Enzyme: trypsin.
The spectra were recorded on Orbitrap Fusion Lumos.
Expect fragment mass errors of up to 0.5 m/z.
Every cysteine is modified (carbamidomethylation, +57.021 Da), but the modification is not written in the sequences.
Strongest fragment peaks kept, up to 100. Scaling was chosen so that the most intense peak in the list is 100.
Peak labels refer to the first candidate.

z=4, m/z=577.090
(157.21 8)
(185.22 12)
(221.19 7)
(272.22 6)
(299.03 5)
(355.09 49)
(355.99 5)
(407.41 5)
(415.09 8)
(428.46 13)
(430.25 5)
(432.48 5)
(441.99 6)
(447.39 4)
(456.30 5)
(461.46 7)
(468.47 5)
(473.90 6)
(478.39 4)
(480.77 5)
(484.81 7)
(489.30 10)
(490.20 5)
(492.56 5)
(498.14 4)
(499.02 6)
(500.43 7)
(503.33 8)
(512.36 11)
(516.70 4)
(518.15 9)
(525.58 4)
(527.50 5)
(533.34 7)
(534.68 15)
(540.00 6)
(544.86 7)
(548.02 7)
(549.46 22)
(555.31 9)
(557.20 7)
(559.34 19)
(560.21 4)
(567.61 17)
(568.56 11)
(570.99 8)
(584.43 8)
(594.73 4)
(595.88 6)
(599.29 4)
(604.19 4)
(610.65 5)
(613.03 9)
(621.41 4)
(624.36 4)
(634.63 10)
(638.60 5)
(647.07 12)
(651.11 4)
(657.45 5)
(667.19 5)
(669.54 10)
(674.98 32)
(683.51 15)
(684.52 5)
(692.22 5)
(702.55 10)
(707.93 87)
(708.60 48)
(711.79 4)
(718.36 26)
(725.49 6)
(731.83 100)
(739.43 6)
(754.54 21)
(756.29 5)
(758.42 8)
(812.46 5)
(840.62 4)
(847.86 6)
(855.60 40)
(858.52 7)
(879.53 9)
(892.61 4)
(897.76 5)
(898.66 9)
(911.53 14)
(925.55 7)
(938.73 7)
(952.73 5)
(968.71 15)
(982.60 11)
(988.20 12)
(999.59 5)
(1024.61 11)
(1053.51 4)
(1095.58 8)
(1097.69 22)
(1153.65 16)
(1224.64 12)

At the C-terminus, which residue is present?
Lysine, i.e. K.

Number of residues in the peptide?
22 residues in total.

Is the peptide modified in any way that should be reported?
No, none.

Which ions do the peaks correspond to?
| m/z | ion |
|---|---|
| 157.21 | a2 |
| 185.22 | b2 |
| 355.09 | b4 |
| 355.99 | b4 iso1 |
| 428.46 | y4 or y8^2 |
| 534.68 | y15^3 |
| 549.46 | y10^2 |
| 584.43 | y5 |
| 634.63 | y12^2 |
| 669.54 | b13^2 |
| 674.98 | y19^3 |
| 683.51 | y6 |
| 684.52 | y6 iso1 |
| 707.93 | y20^3 |
| 731.83 | y21^3 |
| 754.54 | y7 |
| 855.60 | y8 |
| 968.71 | y9 |
| 988.20 | b19^2 |
| 1095.58 | b11 |
| 1097.69 | y10 |

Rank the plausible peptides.
  IAVARPPFADGIEITAVRPIAK (confidence 99%)

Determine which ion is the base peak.
You are looking at y21^3 at m/z 731.83, which corresponds to the last 21 residues (AVARPPFADGIEITAVRPIAK), charge 3+.

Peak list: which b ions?
b2, b4, b11, b13 and b19.